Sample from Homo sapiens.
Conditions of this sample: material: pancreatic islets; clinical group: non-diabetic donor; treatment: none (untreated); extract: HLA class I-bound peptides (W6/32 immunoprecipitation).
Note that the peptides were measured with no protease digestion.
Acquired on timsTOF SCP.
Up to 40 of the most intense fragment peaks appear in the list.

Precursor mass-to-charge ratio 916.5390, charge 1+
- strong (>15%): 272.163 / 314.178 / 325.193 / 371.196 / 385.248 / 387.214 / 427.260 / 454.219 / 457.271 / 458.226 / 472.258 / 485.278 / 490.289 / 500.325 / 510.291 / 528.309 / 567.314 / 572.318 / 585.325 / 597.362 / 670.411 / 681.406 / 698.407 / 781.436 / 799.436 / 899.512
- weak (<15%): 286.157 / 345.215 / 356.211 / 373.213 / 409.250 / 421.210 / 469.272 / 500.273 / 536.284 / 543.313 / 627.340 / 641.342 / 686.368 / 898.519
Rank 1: AEILTGLTV
Confidence: near certain
Theoretical neutral mass: 915.5277 Da | Mass error: +4.4 ppm | Explained intensity: 67% | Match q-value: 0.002 | From protein: Ribokinase (RBKS, Q9H477) | Location: 203-211 | Taxon: Homo sapiens | Observed mass: 915.532 Da
Peak identities: b7 698.407 | b6 585.325 | b8-H2O 781.436 | b3 314.178 | b6-H2O 567.314 | y5-H2O 472.258 | internal-EILT 457.271 | b5 528.309 | b8 799.436 | a7 670.411 | b5-H2O 510.291 | parent-NH3 899.512 | internal-ILTG 385.248 | y5 490.289 | internal-LTG 272.163 | b4 427.260 | internal-TGLT 373.213 | parent-H2O 898.519 | b4-H2O 409.250